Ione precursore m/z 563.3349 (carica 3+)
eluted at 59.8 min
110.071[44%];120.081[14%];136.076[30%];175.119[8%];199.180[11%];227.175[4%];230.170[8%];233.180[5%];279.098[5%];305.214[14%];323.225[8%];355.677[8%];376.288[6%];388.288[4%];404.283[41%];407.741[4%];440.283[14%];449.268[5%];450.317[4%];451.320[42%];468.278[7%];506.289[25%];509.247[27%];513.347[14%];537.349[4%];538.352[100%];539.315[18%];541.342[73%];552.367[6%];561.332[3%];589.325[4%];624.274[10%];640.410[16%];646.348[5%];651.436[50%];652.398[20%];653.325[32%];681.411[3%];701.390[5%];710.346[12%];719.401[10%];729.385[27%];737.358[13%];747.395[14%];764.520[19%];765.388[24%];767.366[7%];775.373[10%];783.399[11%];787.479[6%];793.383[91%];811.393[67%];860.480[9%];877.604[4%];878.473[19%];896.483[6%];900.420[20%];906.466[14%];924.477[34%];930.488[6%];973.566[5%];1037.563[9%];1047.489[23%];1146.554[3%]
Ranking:
- [+304.2071]-GSGM[+15.9949]GTLLISK[+304.2071], probability 99%
Calculated mass: 1686.9835 Da
Error: -0.4 ppm
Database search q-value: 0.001
Specificity: one end was not made by the enzyme
Order not shown by the fragments: G1-S2
Explained peaks:
int LL-CO: 199.180
int LL: 227.175
whole tag: 305.214
b2: 449.268
y1: 451.320
b3: 506.289
y2: 538.352
b4-CH4SO: 589.325
b5-CH4SO: 646.348
y3: 651.436
b4: 653.325
b5: 710.346
b6-CH4SO: 747.395
y4: 764.520
a6: 783.399
b6-H2O: 793.383
b6: 811.393
b7-CH4SO: 860.480
y5: 877.604
a7: 896.483
b7-H2O: 906.466
b7: 924.477
b8-CH4SO: 973.566
b8: 1037.563

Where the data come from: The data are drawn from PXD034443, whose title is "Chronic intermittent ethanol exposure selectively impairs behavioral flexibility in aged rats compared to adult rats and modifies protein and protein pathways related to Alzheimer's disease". The biological material was derived from Rattus norvegicus. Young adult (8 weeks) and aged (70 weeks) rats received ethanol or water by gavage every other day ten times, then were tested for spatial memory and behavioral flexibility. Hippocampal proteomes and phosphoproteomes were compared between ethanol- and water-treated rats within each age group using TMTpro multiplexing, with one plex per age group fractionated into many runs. Experimental condition: material: hippocampus; time: aged (70 weeks old at start); tmt mix: ethanol gavage and water gavage rats; fraction: 13. Proteins were cut into peptides with trypsin. Tandem mass spectra were obtained on Q Exactive HF.